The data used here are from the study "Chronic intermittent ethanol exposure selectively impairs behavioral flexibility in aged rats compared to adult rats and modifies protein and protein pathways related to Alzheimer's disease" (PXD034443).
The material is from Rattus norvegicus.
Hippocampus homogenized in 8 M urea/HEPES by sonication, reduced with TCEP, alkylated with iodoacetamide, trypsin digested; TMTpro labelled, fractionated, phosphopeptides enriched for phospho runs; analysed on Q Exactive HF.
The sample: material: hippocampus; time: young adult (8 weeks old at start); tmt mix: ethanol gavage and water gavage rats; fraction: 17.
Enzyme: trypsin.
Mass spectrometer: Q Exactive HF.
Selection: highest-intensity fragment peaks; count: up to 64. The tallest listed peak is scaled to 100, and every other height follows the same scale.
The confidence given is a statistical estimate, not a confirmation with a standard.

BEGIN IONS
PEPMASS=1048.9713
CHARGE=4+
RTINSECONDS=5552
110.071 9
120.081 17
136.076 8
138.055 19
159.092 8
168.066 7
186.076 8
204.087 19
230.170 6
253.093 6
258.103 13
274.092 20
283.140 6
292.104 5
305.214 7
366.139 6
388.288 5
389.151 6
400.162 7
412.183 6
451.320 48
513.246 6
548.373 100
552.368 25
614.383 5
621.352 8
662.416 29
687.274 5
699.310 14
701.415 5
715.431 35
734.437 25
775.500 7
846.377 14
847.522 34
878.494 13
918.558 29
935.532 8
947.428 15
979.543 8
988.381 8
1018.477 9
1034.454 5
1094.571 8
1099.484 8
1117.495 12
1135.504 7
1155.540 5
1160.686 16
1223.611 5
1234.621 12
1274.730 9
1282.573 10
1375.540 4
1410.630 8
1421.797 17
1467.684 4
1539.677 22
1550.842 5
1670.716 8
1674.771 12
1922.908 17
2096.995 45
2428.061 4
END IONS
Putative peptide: HDFIGEFTSTFQEMQEGTANP[Oxidation]GQEMQWDC[Carbamidomethyl]INPK[TMTpro]
ID confidence: 45%
Alternative assignments: HDFIGEFTSTFQEMQEGTANPGQEM[Oxidation]QWDC[Carbamidomethyl]INPK[TMTpro] (30%); HDFIGEFTSTFQEMQEGTANPGQEMQW[Oxidation]DC[Carbamidomethyl]INPK[TMTpro] (20%)
The fragments leave the site open.
Protein match: Copine-6 (Cpne6, A6KH05)
Residues: 236-268
Protein's organism: Rattus norvegicus
What each peak is (top candidate): 451.32 (y1); 548.37 (y2); 662.42 (y3); 775.50 (y4); 935.53 (y5); 1922.91 (y13); 253.09 (b2); 400.16 (b3); 513.25 (b4); 699.31 (b6); 846.38 (b7); 947.43 (b8); 1034.45 (b9); 1135.50 (b10); 1282.57 (b11); 1410.63 (b12); 1539.68 (b13); 1670.72 (b14); 1117.50 (b10-H2O); 389.15 (int. QEM); 687.27 (int. P[Oxidation]GQEMQ); 110.07 (immonium H); 120.08 (immonium F); 159.09 (immonium W); 305.21 (cleaved tag)